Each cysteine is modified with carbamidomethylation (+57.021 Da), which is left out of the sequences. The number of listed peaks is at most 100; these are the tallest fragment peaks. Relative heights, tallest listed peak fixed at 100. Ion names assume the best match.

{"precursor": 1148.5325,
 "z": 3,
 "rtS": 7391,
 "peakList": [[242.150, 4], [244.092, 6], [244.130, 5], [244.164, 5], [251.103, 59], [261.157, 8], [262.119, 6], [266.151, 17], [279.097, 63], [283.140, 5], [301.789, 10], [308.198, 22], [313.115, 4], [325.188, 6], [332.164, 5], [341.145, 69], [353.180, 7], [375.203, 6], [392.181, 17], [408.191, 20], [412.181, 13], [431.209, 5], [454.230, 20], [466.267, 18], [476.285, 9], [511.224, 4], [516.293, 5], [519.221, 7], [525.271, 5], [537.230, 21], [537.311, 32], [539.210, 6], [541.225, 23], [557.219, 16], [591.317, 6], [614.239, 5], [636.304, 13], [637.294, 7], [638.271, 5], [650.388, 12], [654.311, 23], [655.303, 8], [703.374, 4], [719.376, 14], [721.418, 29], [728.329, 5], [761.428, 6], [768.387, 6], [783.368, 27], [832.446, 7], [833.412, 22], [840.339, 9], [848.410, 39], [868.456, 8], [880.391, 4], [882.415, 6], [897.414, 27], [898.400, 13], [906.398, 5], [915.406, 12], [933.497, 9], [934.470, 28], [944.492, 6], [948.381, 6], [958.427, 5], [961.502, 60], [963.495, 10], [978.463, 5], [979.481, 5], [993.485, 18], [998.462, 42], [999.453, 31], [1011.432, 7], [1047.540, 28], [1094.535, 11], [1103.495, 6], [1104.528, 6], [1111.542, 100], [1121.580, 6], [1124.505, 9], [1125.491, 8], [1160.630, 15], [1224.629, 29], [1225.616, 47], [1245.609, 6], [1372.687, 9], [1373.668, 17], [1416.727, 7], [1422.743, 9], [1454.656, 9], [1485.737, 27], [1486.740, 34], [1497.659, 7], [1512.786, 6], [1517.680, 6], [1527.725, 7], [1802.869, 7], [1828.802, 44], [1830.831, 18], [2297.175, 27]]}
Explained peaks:
244.092 int(AGD)
244.130 y2-NH3
251.103 a2
261.157 y2
279.097 b2
341.145 int(PAGD)
375.203 int(INF)
392.181 b3
408.191 y3
519.221 y4-H2O
537.230 y4
557.219 int(PAGDSE)
636.304 y5
719.376 y6-CH4SO
783.368 y6
833.412 y7-CH4SO
880.391 y7-NH3
897.414 y7
998.462 y8
1047.540 y9-CH4SO
1111.542 y9
1160.630 y10-CH4SO
1224.629 y10
1485.737 y12
1486.740 y12 iso1
1497.659 b15-H2O
Call: DYLPAGDSEGPEGNLQDSINFILTNFVEM(+15.99)NK - 90%
Chemical formula: C150H227N37O54S
Monoisotopic mass: 3442.5875 Da
Precursor error: -3.4 ppm
Intensity explained: 43%
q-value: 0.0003
Source protein: Vacuolar protein sorting-associated protein 35 (SMACR_01064, A0A8S8ZM29)
Protein's organism: Sordaria macrospora
Residues whose order the peaks leave open: D1-Y2, P4-I19, N20-F21, N30-K31

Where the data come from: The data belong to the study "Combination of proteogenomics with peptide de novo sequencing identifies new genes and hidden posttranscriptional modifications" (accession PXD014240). The sample material stems from Sordaria macrospora. Sample conditions: strain: R19027 (wild type); genotype: wild type; genome: PRJNA391581; material: mycelium; time: 7 days; medium: BMM liquid medium; method: trypsin digestion, pH 8. Cleavage enzyme: trypsin.